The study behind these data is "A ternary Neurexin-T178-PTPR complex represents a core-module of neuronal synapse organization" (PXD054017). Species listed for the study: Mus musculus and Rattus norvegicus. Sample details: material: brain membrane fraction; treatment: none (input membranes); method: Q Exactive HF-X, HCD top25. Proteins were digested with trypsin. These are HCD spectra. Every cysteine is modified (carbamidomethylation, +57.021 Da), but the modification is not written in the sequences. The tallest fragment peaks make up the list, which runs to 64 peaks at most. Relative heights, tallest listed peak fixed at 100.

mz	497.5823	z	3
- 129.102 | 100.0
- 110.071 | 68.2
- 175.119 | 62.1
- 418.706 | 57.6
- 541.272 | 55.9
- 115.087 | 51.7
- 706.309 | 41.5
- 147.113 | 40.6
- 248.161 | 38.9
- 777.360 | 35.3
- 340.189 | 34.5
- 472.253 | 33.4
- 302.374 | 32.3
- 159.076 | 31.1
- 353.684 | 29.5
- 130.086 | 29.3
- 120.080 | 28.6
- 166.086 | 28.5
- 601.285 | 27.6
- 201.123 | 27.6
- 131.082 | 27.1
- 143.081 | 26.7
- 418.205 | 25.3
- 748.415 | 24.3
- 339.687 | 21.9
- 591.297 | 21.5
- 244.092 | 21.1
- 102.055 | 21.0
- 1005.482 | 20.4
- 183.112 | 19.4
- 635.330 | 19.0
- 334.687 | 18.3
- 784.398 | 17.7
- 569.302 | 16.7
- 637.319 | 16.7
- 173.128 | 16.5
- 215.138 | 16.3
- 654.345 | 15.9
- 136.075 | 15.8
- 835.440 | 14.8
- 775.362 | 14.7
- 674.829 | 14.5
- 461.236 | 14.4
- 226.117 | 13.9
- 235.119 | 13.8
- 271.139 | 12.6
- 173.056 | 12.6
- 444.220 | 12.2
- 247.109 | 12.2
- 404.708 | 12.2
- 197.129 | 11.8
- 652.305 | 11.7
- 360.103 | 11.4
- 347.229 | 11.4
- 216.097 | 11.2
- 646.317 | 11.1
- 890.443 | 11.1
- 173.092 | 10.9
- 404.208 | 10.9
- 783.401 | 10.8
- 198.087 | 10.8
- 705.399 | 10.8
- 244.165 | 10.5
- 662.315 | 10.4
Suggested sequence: AATNKDIADDEVTK
Match confidence: 0.99
Calculated monoisotopic mass: 1489.7260 Da
Error: -0.6 ppm
Backbone bonds with an ion: 8 of 13
Taxon: Mus musculus
Precursor neutral mass: 1489.725 Da
Fragment annotation: 102.06 immonium E, 115.09 a2+, 129.10 y1-H2O+, 130.09 y1-NH3+, 143.08 b2+, 147.11 y1+, 226.12 b3-H2O+, 248.16 y2+, 347.23 y3+, 360.10 internal DDE, 591.30 y5+, 601.29 b6+, 674.83 y12++, 777.36 y7+, 890.44 y8+, 1005.48 y9+